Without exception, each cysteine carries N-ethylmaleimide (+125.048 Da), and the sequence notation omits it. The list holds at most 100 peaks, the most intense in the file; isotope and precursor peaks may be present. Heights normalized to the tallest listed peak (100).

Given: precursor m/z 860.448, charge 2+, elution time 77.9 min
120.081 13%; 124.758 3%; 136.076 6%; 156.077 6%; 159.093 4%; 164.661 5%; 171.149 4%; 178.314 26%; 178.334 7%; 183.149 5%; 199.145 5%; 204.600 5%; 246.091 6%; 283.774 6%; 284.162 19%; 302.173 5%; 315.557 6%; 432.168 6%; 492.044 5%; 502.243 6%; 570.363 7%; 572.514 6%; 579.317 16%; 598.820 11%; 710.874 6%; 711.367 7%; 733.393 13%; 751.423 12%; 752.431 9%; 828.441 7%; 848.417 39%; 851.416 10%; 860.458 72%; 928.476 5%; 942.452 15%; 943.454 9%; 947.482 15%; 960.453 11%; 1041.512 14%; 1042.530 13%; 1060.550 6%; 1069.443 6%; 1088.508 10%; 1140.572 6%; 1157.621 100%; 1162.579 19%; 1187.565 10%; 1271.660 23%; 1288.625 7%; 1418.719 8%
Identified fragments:
733.393: y7
848.417: y8 +D
947.482: y9 +V
1060.550: y10 +L
1157.621: y11 +P
579.317: y11++
1271.660: y12 +N
1418.719: y13 +F
302.173: b3 +STL
1140.572: y11-NH3
284.162: b3-H2O
860.458: prec++
120.081: immonium F
Putative peptide: STLFNPLVDEGSLTAR
Estimated confidence: 90%
Molecular formula: C75H122N20O26
Theoretical neutral mass: 1718.8839 Da
Explained intensity: 52%
Bond coverage: 7 of 15
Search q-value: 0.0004
Measured neutral mass: 1718.881 Da
Specificity: one end was not made by the enzyme

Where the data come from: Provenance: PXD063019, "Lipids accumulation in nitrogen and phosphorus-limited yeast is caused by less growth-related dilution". Species in the dataset: Yarrowia lipolytica and Rhodotorula toruloides. Proteins were digested with trypsin. Fragmentation | HCD.